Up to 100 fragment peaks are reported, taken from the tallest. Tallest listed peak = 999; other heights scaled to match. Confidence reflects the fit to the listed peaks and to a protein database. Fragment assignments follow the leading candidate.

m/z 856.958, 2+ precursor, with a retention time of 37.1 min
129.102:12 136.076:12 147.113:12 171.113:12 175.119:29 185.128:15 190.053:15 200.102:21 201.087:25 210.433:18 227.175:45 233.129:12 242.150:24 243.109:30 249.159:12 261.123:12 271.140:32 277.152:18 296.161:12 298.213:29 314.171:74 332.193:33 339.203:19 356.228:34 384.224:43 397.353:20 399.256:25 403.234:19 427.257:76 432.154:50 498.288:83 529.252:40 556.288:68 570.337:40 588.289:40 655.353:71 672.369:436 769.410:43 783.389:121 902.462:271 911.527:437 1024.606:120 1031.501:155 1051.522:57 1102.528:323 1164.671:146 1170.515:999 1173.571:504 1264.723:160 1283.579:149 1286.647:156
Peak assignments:
* 129.102 = y1-H2O
* 147.113 = y1
* 185.128 = LA internal
* 201.087 = AE internal
* 227.175 = b2
* 296.161 = LAE-H2O internal
* 298.213 = b3
* 314.171 = LAE internal
* 332.193 = y3
* 403.234 = y4
* 427.257 = b4
* 655.353 = y7-NH3
* 672.369 = y7
* 783.389 = y8-H2O
* 902.462 = y9
* 1031.501 = y10
* 1102.528 = y11
* 1173.571 = y12
* 1286.647 = y13
Best match: LLAELAAETEPTAANAK
Assignment confidence: firm, 99%
Mods: none | Monoisotopic mass: 1711.8992 Da | Share of listed intensity explained: 46% | Bonds covered: 11 of 16 | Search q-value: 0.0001 | Protein match: Glutamate-rich WD repeat-containing protein 1 (CHLRE_17g724850v5, A0A2K3CQJ9) | Protein positions: 209-225 | Organism: Chlamydomonas reinhardtii | Measured neutral mass: 1711.901 Da | Residues the ladder does not order: T9-E10, P11-A13, N15-A16

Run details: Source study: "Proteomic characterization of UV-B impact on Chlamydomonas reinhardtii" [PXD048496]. Taxon: Chlamydomonas reinhardtii. Sample details: material: cells, membrane-enriched pellet; treatment: control (UV-B blocked); time: 16 h; medium: High Salt Medium. Proteins were cut into peptides with trypsin. Spectra from Q Exactive HF.